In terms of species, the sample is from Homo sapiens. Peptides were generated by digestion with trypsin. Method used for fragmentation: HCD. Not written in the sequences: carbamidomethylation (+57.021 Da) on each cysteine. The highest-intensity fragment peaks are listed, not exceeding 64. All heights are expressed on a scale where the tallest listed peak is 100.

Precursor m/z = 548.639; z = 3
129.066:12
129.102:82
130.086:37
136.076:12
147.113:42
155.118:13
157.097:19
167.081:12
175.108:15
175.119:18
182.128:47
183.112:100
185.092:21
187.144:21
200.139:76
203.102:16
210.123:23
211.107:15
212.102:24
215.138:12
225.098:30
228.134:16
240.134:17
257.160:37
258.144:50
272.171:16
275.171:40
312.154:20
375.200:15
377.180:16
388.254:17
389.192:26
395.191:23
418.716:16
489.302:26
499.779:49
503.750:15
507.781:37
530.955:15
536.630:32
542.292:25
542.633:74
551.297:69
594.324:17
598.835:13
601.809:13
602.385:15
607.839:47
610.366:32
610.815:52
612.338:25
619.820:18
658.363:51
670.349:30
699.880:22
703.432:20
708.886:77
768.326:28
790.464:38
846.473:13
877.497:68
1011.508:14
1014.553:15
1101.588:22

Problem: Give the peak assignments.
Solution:
y1 +K	147.113
y2 +Q	275.171
y3 +I	388.254
y4 +T	489.302
y5 +L	602.385
y6 +T	703.432
y7 +S	790.464
y8 +S	877.497
y9 +H	1014.553
y9^2+	507.781
y10 +S	1101.588
y10^2+	551.297
y11^2+ +I	607.839
y12^2+ +T	658.363
y13^2+ +T	708.886
b2 +QV	228.134
y1-H2O	129.102
y1-NH3	130.086
y2-H2O	257.160
y2-NH3	258.144
y10-H2O^2+	542.292
y11-H2O^2+	598.835
y13-H2O^2+	699.880
b2-H2O	210.123
b2-NH3	211.107
b3-NH3	312.154
b6-H2O	612.338
b7-H2O^2+	375.200
b8-H2O^2+	418.716
b12-H2O^2+	619.820
a2	200.139
parent-H2O^3+	542.633
internal-TT-CO	175.108
internal-TT-H2O	185.092
internal-TI-CO	187.144
internal-TT	203.102
internal-TI	215.138
internal-SH	225.098

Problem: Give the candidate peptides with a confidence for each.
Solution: QVTTISHSSTLTIQK [99%]

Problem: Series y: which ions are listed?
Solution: y1, y2, y3, y4, y5, y6, y7, y8, y9, y10, y11, y12 and y13.

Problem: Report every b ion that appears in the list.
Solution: b2.